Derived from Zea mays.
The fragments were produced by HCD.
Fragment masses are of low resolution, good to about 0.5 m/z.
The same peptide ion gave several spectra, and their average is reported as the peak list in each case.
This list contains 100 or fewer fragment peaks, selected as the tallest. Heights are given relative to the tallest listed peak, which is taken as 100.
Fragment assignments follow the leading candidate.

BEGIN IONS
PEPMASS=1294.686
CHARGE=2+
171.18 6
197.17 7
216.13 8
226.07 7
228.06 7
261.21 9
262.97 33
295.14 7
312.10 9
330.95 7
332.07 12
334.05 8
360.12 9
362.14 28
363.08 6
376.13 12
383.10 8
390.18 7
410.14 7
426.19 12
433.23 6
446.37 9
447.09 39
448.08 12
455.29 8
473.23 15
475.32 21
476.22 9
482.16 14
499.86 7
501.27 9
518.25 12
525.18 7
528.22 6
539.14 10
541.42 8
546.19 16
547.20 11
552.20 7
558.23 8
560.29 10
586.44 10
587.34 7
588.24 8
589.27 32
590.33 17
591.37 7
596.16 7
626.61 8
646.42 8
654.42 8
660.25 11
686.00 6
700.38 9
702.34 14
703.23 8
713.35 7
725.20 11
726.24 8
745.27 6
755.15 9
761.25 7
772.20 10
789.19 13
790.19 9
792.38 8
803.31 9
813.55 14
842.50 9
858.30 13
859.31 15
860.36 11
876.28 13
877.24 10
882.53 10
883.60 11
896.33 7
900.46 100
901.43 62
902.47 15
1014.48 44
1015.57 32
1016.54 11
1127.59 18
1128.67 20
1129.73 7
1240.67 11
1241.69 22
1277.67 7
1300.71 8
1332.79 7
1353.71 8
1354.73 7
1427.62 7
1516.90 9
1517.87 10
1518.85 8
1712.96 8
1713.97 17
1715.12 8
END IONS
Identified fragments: 362.14 y3; 475.32 y4; 589.27 y5; 702.34 y6; 803.31 y7; 900.46 y8; 1014.48 y9; 1127.59 y10; 1240.67 y11; 1353.71 y12; 1516.90 y13; 1712.96 y15; 332.07 b3; 447.09 b4; 546.19 b5; 660.25 b6; 789.19 b7; 876.28 b8; 882.53 y8-H2O; 528.22 b5-H2O; 772.20 b7-NH3; 858.30 b8-H2O; 859.31 b8-NH3; 518.25 a5; 761.25 a7; 363.08 y3 isotope; 448.08 b4 isotope; 476.22 y4 isotope; 703.23 y6 isotope; 901.43 y8 isotope; 1015.57 y9 isotope; 1354.73 y12 isotope; 1517.87 y13 isotope
Interpretation: ALM[Oxidation]DVNESPVYLLLNPTINLSQK, almost certain, 99%
Formula: C115H190N28O37S; Explained intensity: 49%; Bonds covered: 17 of 22